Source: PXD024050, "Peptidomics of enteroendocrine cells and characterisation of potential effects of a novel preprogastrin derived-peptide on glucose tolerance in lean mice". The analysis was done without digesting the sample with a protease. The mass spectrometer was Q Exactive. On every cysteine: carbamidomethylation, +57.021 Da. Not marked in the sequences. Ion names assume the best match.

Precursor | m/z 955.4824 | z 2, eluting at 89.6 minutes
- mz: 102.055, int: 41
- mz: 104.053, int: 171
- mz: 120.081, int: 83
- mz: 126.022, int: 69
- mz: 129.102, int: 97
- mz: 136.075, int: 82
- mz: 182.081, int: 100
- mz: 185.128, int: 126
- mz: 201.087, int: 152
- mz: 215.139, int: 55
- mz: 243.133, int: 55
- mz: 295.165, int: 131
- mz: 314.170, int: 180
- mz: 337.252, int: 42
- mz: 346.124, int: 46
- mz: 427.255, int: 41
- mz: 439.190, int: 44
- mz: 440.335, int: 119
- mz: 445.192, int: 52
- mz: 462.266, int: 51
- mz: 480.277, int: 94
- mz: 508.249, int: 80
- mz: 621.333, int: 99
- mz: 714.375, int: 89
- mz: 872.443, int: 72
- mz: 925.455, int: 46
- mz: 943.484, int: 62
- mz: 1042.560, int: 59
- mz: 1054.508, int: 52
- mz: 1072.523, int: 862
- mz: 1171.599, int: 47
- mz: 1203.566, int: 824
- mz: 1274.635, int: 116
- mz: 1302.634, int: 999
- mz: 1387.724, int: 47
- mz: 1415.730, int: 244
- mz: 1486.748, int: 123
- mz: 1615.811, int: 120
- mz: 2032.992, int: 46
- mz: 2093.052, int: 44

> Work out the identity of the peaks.
| m/z | ion |
|---|---|
| 182.081 | y1 |
| 295.165 | y2 |
| 346.124 | b3 |
| 445.192 | b4 |
| 714.375 | b6 |
| 872.443 | b8 |
| 943.484 | b9 |
| 1072.523 | b10 |
| 1203.566 | b11 |
| 1302.634 | b12 |
| 1415.730 | b13 |
| 1486.748 | b14 |
| 1615.811 | b15 |
| 1054.508 | b10-18 |
| 102.055 | a1 |
| 1274.635 | a12 |
| 1387.724 | a13 |
| 185.128 | internal LA |
| 201.087 | internal AE |
| 215.139 | internal EL-28 |
| 243.133 | internal EL |
| 314.170 | internal LAE |
| 427.255 | internal LAEL |
| 104.053 | imm M |
| 136.075 | imm Y |

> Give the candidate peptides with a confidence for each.
[Acetyl]-SSEVIRGTAEMVLAELY - 0.99

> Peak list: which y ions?
y1 and y2.

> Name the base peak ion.
Identity of m/z 1302.634: b12 - the first 12 residues (SSEVIRGTAEMV), charge 1+.

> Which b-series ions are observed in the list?
b3, b4, b6, b8, b9, b10, b11, b12, b13, b14 and b15.

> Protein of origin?
Asparagine--tRNA ligase, cytoplasmic (Nars1, Q8BP47), residues 2 to 18.